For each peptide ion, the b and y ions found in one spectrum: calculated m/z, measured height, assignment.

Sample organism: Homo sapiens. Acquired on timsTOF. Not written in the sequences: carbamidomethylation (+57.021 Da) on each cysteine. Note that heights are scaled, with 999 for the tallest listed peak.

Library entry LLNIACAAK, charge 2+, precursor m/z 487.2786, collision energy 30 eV
289.1870 [690] (y3)
341.2183 [309] (b3)
449.2177 [176] (y4)
520.2548 [999] (y5)
633.3389 [484] (y6)
747.3818 [260] (y7)
860.4658 [297] (y8)

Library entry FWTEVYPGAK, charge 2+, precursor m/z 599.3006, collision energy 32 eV
334.1550 [228] (b2)
372.2242 [999] (y4)
435.2027 [392] (b3)
535.2875 [296] (y5)
634.3559 [448] (y6)
763.3985 [284] (y7)
826.3770 [268] (b6)
864.4462 [448] (y8)
1050.5255 [36] (y9)
1051.4884 [296] (b9)

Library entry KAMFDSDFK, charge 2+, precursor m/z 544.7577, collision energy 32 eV
294.1812 [611] (y2)
496.2402 [311] (y4)
593.2752 [355] (b5)
611.2672 [666] (y5)
758.3356 [278] (y6)
795.3342 [999] (b7)
889.3760 [699] (y7)
942.4026 [644] (b8)
960.4131 [810] (y8)

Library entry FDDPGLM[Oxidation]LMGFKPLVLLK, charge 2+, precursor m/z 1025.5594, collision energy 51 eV
373.2809 [580] (y3)
532.2038 [999] (b5)
682.4861 [77] (y6)
792.3232 [768] (b7)
810.5811 [367] (y7)
905.4073 [401] (b8)
957.6495 [401] (y8)
1014.6710 [188] (y9)
1036.4479 [897] (b9)
1145.7115 [546] (y10)

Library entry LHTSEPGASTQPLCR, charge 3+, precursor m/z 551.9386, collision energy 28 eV
273.1469 [999] (y4(2+))
397.1956 [714] (b8(2+))
545.2864 [739] (y4)
568.2725 [655] (b5)
722.3468 [487] (b7)
774.3927 [604] (y6)
793.3839 [831] (b8)
861.4247 [462] (y7)

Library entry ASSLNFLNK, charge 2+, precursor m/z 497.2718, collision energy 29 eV
246.1084 [549] (b3)
261.1557 [333] (y2)
374.2398 [630] (y3)
521.3082 [999] (y4)
620.3038 [81] (b6)
635.3511 [990] (y5)
748.4352 [711] (y6)
835.4672 [621] (y7)
922.4993 [279] (y8)

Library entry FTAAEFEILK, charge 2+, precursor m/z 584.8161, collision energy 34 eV
249.1234 [999] (b2)
260.1969 [538] (y2)
391.1976 [439] (b4)
502.3235 [613] (y4)
520.2402 [356] (b5)
778.4345 [159] (y6)
796.3512 [515] (b7)

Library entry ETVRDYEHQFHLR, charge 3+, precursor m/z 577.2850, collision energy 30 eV
419.2275 [617] (y6(2+))
425.2619 [509] (y3)
486.2671 [477] (b4)
572.3303 [382] (y4)
579.7623 [573] (b9(2+))
601.2940 [592] (b5)
700.3889 [999] (y5)
750.3787 [541] (y11(2+))
764.3574 [535] (b6)
778.3680 [630] (b12(2+))
837.4478 [401] (y6)
893.4000 [496] (b7)
1030.4589 [178] (b8)

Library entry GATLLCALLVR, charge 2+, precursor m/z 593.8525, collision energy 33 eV
274.1874 [182] (y2)
343.1976 [141] (b4)
387.2714 [206] (y3)
456.2816 [167] (b5)
500.3555 [256] (y4)
571.3926 [479] (y5)
687.3494 [229] (b7)
731.4233 [326] (y6)
844.5073 [999] (y7)
957.5914 [282] (y8)

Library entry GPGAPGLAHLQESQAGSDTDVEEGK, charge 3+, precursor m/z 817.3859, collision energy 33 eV
283.1401 [372] (b4)
437.2143 [270] (b6)
462.2195 [452] (y4)
500.2722 [598] (b11(2+))
550.2984 [365] (b7)
561.2878 [357] (y5)
564.7935 [66] (b12(2+))
608.3094 [846] (b13(2+))
672.3387 [999] (b14(2+))
676.3148 [131] (y6)
707.8573 [613] (b15(2+))
726.3102 [678] (y14(2+))
736.3680 [933] (b16(2+))
790.3395 [510] (y15(2+))
837.3975 [700] (b18(2+))
846.8816 [379] (y16(2+))
871.4785 [416] (b10)
892.3894 [539] (y8)
945.4348 [292] (b20(2+))
950.9296 [751] (y18(2+))
979.4214 [233] (y9)
999.5370 [460] (b11)
1035.9823 [656] (y20(2+))
1036.4429 [445] (y10)
1084.5088 [671] (y21(2+))
1107.4800 [182] (y11)
1120.0273 [489] (y22(2+))
1124.0116 [627] (b23(2+))
1148.5381 [438] (y23(2+))
1451.6133 [190] (y14)

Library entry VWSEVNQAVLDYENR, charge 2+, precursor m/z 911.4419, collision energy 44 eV
286.1550 [446] (b2)
289.1619 [112] (y2)
373.1870 [441] (b3)
418.2045 [407] (y3)
502.2296 [829] (b4)
581.2678 [247] (y4)
601.2980 [432] (b5)
696.2947 [776] (y5)
715.3409 [276] (b6)
809.3788 [999] (y6)
843.3995 [233] (b7)
908.4472 [732] (y7)
914.4366 [184] (b8)
979.4843 [834] (y8)
1013.5051 [271] (b9)
1107.5430 [432] (y9)
1126.5891 [330] (b10)
1221.5858 [257] (y10)
1241.6161 [213] (b11)
1320.6543 [335] (y11)
1449.6969 [92] (y12)
1536.7289 [286] (y13)

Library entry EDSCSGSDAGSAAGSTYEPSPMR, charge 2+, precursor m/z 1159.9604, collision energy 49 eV
587.2970 [999] (y5)
716.3396 [104] (y6)
838.2520 [348] (b8)
879.4029 [478] (y7)
909.2891 [235] (b9)
980.4506 [252] (y8)
1053.3425 [513] (b11)
1067.4827 [469] (y9)
1195.4167 [573] (b13)
1195.5413 [487] (y11)